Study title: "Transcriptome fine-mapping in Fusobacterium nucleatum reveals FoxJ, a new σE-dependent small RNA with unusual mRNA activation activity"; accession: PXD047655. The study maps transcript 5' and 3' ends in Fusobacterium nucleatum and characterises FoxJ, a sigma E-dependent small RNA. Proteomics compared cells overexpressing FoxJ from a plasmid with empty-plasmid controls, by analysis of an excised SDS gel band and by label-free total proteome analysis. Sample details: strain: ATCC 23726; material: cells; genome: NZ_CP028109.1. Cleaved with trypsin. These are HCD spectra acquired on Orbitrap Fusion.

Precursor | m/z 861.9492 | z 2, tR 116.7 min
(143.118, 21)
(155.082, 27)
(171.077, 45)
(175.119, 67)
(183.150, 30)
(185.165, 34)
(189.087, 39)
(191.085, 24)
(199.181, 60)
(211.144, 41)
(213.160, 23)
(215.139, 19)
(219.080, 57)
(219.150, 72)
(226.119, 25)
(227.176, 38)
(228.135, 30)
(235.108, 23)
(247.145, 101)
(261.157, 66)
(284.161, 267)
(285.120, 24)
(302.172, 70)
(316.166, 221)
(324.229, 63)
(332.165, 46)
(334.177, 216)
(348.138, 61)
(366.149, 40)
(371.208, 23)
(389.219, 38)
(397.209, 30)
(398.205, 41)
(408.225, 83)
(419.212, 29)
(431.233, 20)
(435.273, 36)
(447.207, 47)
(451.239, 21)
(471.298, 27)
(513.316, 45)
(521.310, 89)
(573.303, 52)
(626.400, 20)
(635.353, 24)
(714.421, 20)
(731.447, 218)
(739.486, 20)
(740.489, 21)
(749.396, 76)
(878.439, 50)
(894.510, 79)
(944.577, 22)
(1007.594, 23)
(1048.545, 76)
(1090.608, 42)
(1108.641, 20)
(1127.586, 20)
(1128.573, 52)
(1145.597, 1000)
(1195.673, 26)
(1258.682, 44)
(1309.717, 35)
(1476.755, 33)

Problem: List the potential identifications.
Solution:
  VFSMIPGLENAEFIR: very high

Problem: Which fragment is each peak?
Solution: 155.082 (int(PG)), 175.119 (y1), 183.150 (int(IP-CO)), 191.085 (int(SM-CO)), 211.144 (int(IP)), 219.080 (int(SM)), 219.150 (a2), 235.108 (int(FS)), 247.145 (b2), 316.166 (b3-H2O), 332.165 (int(SMI)), 334.177 (b3), 348.138 (int(FSM-H2O)), 366.149 (int(FSM)), 397.209 (int(PGLE)), 435.273 (y3), 447.207 (b4-H2O), 573.303 (y10²⁺), 635.353 (y5), 749.396 (y6), 878.439 (y7), 1048.545 (y9), 1127.586 (y10-H2O), 1128.573 (y10-NH3), 1145.597 (y10), 1258.682 (y11), 1476.755 (y13)
Further peaks fit a co-eluting peptide: STLINSTLYPILFNK (2+, m/z 862.49): 189.087 (b2), 261.157 (y2), 302.172 (b3), 408.225 (y3), 521.310 (y4), 731.447 (y6), 894.510 (y7), 1007.594 (y8), 1108.641 (y9), 1195.673 (y10), 1309.717 (y11)